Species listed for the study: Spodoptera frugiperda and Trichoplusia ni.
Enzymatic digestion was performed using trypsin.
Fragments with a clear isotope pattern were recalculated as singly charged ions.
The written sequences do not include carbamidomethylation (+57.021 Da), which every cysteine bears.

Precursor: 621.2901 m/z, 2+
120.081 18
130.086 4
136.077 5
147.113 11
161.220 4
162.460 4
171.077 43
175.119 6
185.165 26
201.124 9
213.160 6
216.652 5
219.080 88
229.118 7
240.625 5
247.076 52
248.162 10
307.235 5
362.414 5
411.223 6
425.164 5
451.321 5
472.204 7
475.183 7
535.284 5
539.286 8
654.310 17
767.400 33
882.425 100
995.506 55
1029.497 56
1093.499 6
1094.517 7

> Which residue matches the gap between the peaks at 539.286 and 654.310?
A residue mass of 115.027, that of aspartate (D), matches the observed gap of 115.024.

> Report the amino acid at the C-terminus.
The residue is lysine (K).

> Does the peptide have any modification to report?
No, none to report.

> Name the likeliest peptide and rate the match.
DMIDIDQYTK
Match confidence: 99%

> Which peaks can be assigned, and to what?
[(147.113, "y1"), (248.162, "y2"), (411.223, "y3"), (539.286, "y4"), (654.310, "y5"), (767.400, "y6"), (882.425, "y7"), (995.506, "y8"), (247.076, "b2"), (475.183, "b4"), (130.086, "y1-NH3"), (219.080, "a2"), (201.124, "internal ID-CO"), (229.118, "internal ID"), (472.204, "internal DIDQ"), (136.077, "imm Y")]